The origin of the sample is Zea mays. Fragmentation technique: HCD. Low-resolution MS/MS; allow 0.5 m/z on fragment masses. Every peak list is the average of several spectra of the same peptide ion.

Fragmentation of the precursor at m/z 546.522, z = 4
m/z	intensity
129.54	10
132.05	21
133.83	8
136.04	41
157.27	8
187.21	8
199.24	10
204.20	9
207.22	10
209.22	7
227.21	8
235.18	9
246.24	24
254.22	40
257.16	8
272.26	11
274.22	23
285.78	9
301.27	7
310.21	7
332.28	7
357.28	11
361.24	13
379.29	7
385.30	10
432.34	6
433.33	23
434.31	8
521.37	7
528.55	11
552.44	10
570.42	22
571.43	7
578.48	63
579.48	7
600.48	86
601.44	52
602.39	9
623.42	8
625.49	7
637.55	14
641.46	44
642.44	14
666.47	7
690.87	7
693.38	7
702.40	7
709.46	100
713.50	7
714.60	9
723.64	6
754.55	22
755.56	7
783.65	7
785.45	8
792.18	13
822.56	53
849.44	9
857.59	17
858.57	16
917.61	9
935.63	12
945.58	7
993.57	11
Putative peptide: LC[Carbamidomethyl]LTLHNNEGNYLAHTQGK
Reliability: 0.99
Monoisotopic mass: 2182.0589 Da
Share of listed intensity explained: 33%
Backbone bonds with an ion: 11 of 18
Order not fixed by the main ion series: L1-C2, L3-L5, N8-N11, G18-K19
Peak assignments: 641.46 [y6], 136.04 [imm Y], 246.24 [a2], 433.33 [y4], 274.22 [b2], 570.42 [y5], 754.55 [y7], 642.44 [y6+i], 637.55 [y17^3], 792.18 [y14^2], 528.55 [y14^3], 552.44 [y5-H2O], 204.20 [y2], 285.78 [y5^2], 714.60 [y13-H2O^2], 917.61 [y8], 623.42 [y6-H2O], 434.31 [y4+i], 187.21 [y2-NH3], 332.28 [y3], 755.56 [y7+i], 571.43 [y5+i], 666.47 [y12^2], 723.64 [y13^2]